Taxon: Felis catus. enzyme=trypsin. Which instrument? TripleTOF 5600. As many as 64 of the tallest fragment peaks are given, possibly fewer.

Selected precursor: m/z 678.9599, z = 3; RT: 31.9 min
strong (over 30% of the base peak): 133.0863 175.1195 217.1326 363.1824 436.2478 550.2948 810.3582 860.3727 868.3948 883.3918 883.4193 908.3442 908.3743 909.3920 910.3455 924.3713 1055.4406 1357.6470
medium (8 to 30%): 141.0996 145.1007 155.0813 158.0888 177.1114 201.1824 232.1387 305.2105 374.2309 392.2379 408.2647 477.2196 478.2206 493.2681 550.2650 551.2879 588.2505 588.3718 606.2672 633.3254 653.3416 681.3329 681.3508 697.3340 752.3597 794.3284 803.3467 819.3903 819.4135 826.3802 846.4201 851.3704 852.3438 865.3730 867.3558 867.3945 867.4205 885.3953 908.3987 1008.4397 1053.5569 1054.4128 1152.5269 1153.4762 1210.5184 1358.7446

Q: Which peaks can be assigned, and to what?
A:
175.1195 → y1 +R
232.1387 → y2 +G
363.1824 → y3 +M
477.2196 → y4 +N
606.2672 → y5 +E
794.3284 → y7 +GM
908.3743 → y9 +GG
1055.4406 → y10 +F
436.2478 → b1 +[iTRAQ8plex]-M
493.2681 → b2 +G
550.2948 → b3 +G
697.3340 → b4 +M[Oxidation]
826.3802 → b5 +E
883.3918 → b6 +G
588.2505 → y5-H2O
865.3730 → b6-H2O
408.2647 → a1
305.2105 → intact tag

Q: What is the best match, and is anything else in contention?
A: [iTRAQ8plex]-MGGM[Oxidation]EGPFGGGMENMGR (99%)

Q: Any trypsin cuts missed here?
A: The peptide contains none.

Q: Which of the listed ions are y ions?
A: y1, y2, y3, y4, y5, y7, y9 and y10.